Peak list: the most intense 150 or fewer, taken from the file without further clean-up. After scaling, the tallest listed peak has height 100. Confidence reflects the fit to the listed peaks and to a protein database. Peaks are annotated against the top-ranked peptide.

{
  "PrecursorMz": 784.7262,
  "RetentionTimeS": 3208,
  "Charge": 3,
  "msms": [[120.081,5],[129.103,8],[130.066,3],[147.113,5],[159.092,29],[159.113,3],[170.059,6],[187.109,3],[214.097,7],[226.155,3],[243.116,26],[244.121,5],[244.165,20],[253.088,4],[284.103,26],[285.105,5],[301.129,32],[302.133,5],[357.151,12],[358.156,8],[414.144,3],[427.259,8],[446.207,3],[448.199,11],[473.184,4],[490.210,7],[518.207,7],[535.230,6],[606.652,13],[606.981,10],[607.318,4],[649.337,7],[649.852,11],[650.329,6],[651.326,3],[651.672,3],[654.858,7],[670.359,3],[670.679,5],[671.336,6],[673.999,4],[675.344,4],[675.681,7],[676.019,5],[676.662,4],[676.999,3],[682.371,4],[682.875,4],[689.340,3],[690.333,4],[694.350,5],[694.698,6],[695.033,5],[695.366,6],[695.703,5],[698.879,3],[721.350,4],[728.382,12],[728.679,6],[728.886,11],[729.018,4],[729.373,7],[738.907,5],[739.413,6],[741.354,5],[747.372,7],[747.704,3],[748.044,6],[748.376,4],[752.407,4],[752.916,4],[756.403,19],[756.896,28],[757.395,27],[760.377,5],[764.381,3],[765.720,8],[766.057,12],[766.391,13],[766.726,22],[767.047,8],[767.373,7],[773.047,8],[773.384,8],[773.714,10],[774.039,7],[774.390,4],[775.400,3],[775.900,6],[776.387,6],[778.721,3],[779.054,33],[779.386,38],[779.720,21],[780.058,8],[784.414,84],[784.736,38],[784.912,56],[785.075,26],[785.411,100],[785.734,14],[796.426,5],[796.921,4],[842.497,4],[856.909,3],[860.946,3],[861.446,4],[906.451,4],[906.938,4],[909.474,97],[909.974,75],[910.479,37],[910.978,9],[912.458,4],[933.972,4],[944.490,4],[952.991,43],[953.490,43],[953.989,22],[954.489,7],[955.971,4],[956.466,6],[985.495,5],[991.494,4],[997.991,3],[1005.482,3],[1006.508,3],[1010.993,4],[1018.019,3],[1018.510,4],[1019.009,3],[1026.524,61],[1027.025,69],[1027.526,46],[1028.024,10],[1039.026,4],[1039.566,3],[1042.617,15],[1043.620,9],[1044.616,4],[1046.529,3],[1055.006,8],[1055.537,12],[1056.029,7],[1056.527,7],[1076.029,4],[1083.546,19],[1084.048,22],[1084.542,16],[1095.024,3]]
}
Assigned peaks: y1 +K = 147.113, y2 +P = 244.165, y12++ = 682.371, y13++ +L = 738.907, y14++ +D = 796.426, y15++ +E = 860.946, y16++ +P = 909.474, y17++ +S = 952.991, y18++ +F = 1026.524, y19++ +N = 1083.546, b2 +WN = 301.129, b3 +F = 448.199, b4 +S = 535.230, b18++ = 1055.006, y1-H2O = 129.103, y2-H2O = 226.155, b2-NH3 = 284.103, b4-NH3 = 518.207, b19-NH3++ = 1095.024, prec-H2O+++ = 778.721, prec-NH3+++ = 779.054, internal-NFSP = 446.207, imm. F = 120.081, imm. W = 159.092, b2-NH3 iso1 = 285.105, b2 iso1 = 302.133, y12++ iso1 = 682.875, y13++ iso1 = 739.413, prec-NH3+++ iso1 = 779.386, prec-NH3+++ iso2 = 779.720, prec-NH3+++ iso3 = 780.058, y14++ iso1 = 796.921, y15++ iso1 = 861.446, y16++ iso1 = 909.974, y16++ iso2 = 910.479, y16++ iso3 = 910.978, y17++ iso1 = 953.490, y17++ iso2 = 953.989, y17++ iso3 = 954.489, y18++ iso1 = 1027.025, y18++ iso2 = 1027.526, y18++ iso3 = 1028.024, y19++ iso1 = 1084.048, y19++ iso2 = 1084.542
Suggested sequence: WNFSPEDLSSIFRNNSTLPK
Assignment confidence: 99%
Competing matches: none close
Formula: C106H158N28O33
Theoretical neutral mass: 2351.1546 Da
Matched intensity: 48%

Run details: The sample: run type: standard. Fragmented using HCD. Sample: chemically synthesised peptides.